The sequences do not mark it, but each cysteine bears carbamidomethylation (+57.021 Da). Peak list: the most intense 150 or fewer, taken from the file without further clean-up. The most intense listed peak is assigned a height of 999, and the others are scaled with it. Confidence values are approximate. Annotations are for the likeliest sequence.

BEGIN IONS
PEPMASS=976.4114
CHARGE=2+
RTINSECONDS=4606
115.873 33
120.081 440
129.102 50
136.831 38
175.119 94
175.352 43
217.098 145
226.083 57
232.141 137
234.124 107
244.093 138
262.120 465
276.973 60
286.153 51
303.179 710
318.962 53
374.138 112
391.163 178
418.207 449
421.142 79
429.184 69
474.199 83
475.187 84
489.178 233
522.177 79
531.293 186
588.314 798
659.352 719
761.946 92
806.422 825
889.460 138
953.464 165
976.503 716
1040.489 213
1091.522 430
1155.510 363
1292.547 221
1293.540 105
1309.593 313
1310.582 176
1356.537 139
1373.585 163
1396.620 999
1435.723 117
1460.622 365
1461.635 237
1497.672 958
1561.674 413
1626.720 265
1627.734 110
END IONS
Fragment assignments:
ion	m/z
y1 +R	175.119
y2 +G	232.141
y3 +A	303.179
y4 +D	418.207
y5 +L	531.293
y6 +G	588.314
y7 +A	659.352
y8 +F	806.422
y9 +M(ox)	953.464
y10 +S	1040.489
y11 +D	1155.510
y12 +W(diox)	1373.585
y13 +S	1460.622
y14 +T	1561.674
b2 +FN	262.120
b3 +E	391.163
y3-NH3	286.153
y9-CH4SO	889.460
y11-CH4SO	1091.522
y12-CH4SO	1309.593
y13-CH4SO	1396.620
y14-CH4SO	1497.672
y15-CH4SO	1626.720
b3-NH3	374.138
b4-H2O	474.199
b4-NH3	475.187
a2	234.124
int. NE-H2O	226.083
int. NE	244.093
imm F	120.081
y13 isotope	1461.635
y15-CH4SO isotope	1627.734
Candidate: FNETSW(diox)DSM(ox)FAGLDAGR (prob. 90%)
Modifications: dioxidation on W6 and oxidation on M9
Theoretical neutral mass: 1950.8054 Da
Explained intensity: 81%
Order not shown by the fragments: F1-N2

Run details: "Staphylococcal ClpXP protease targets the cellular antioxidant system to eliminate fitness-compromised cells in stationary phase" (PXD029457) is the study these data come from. The analysed material came from Staphylococcus aureus. 100 µg protein reduced (DTT), alkylated (iodoacetamide), trypsin digested, C18 cleaned; 500 ng on 50 cm PepMap C18 nanoLC, 155 min gradient; Orbitrap Fusion Lumos DDA, HCD, MS1 120k, MS2 30k. Digested with trypsin. Spectra were acquired on Orbitrap Fusion Lumos.